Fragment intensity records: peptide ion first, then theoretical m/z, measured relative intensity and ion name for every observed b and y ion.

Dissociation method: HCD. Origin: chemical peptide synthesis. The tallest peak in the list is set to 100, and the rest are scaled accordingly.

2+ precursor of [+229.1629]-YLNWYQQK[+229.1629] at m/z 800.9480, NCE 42
376.276 38 y1
393.234 100 b1
504.334 36 y2
506.318 42 b2
620.361 81 b3
632.393 21 y3
795.456 19 y4
806.440 22 b4
969.503 9 b5
981.536 5 y5
1095.578 4 y6
1097.562 6 b6

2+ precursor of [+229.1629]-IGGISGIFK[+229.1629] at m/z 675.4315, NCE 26
343.254 84 b1
376.276 38 y1
400.276 25 b2
457.297 18 b3
523.344 46 y2
570.381 54 b4
636.428 8 y3
657.413 30 b5
693.450 31 y4
714.435 11 b6
780.482 66 y5
827.519 35 b7
893.566 10 y6
950.587 23 y7
974.587 31 b8
1007.609 100 y8

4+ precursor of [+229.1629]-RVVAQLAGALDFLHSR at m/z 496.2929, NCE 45
175.119 39 y1
193.639 5 b1(2+)
200.109 24 y3(2+)
243.174 1 b2(2+)
256.651 3 y4(2+)
262.151 39 y2
292.708 4 b3(2+)
320.175 1 y8(3+)
328.226 11 b4(2+)
330.185 2 y5(2+)
339.182 4 y9(3+)
386.271 7 b1
392.256 100 b5(2+)
399.210 58 y3
448.798 55 b6(2+)
484.316 46 b7(2+)
512.294 27 y4
512.827 90 b8(2+)
548.345 20 b9(2+)
584.408 4 b3
604.887 2 b10(2+)
655.445 12 b4
659.362 23 y5
662.401 9 b11(2+)
774.389 16 y6
783.504 38 b5
887.473 2 y7
896.588 8 b6
967.625 3 b7
1015.532 1 y9
1024.646 13 b8
1095.684 6 b9
1323.795 3 b11

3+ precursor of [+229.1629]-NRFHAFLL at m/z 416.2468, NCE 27
132.102 12 y1
245.186 4 y2
392.724 8 b4(2+)
428.243 40 b5(2+)
501.777 100 b6(2+)
558.319 37 b7(2+)

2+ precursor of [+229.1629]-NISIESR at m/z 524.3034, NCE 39
175.119 30 y1
262.151 100 y2
344.213 26 b1
391.194 3 y3
457.297 17 b2
504.278 3 y4
544.329 37 b3
591.310 9 y5
657.413 19 b4
704.394 6 y6
786.456 31 b5
873.488 6 b6